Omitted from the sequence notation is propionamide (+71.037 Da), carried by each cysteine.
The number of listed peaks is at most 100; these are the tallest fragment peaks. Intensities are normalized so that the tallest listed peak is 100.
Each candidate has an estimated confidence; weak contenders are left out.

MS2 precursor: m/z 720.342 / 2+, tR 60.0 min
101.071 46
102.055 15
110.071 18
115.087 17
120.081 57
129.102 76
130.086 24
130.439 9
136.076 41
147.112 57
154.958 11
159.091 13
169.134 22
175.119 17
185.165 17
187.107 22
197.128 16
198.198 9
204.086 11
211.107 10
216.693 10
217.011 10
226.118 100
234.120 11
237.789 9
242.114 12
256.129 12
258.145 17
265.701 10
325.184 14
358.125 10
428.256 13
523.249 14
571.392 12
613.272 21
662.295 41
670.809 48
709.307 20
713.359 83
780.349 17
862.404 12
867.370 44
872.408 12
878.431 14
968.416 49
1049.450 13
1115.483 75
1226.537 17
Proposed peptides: {"VPQFTSAGENFDK": 0.99}
Molecular formula: C64H94N16O22
Share of listed intensity explained: 70%
Bond coverage: 9 of 12
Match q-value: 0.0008
Measured neutral mass: 1438.669 Da
Order taken from the database: G8-E9, N10-D12
Interpreted peaks: 147.112 [y1 +K], 523.249 [y4 +NFD], 709.307 [y6 +GE], 780.349 [y7 +A], 867.370 [y8 +S], 968.416 [y9 +T], 1115.483 [y10 +F], 670.809 [y12++ +PQ], 197.128 [b2 +VP], 325.184 [b3 +Q], 129.102 [y1-H2O], 130.086 [y1-NH3], 1226.537 [y11-NH3], 613.272 [y11-H2O++], 662.295 [y12-NH3++], 713.359 [b7-H2O], 169.134 [a2], 226.118 [int PQ], 101.071 [immonium Q], 102.055 [immonium E], 120.081 [immonium F]

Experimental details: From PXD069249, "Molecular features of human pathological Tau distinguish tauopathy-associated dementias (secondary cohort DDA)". In terms of species, the sample is from Homo sapiens. Experimental condition: material: brain tissue, Brodmann area 39; extract: sarkosyl-insoluble fraction; clinical group: progressive supranuclear palsy. Cleaved with trypsin. Run on Q Exactive HF, fragmented with HCD.